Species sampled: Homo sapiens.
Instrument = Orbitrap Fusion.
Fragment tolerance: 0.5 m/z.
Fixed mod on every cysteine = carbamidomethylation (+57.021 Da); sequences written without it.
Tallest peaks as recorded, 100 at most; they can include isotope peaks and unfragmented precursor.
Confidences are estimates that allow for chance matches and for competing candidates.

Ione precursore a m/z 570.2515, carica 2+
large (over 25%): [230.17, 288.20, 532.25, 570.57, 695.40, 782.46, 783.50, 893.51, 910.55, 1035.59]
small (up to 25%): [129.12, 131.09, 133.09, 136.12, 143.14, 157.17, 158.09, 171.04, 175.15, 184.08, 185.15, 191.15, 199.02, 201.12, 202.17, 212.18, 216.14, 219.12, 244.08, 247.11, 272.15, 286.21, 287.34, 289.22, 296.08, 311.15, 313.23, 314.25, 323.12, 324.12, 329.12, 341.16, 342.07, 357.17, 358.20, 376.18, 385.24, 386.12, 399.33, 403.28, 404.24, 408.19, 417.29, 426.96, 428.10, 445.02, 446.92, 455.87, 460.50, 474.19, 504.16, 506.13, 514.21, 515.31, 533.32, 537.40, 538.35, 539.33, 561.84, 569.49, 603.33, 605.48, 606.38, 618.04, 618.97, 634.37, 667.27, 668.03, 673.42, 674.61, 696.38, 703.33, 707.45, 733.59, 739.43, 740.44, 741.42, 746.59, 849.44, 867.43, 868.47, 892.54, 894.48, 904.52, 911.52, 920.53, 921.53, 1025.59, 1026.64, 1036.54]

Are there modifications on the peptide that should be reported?
Yes. Modification(s): phosphorylation on Y1.

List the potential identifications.
Y[Phospho]NSYPFLR 98%

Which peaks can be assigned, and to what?
136.12 Y immonium
157.17 y1-H2O
175.15 y1
216.14 a1
288.20 y2
341.16 b2-NH3
358.20 b2
417.29 y3-H2O
532.25 y4
533.32 y4+i
695.40 y5
696.38 y5+i
782.46 y6
783.50 y6+i

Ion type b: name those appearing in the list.
b2.

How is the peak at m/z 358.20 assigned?
The peak at m/z 358.20 comes from b2, that is, the first 2 residues (YN), charge 1+.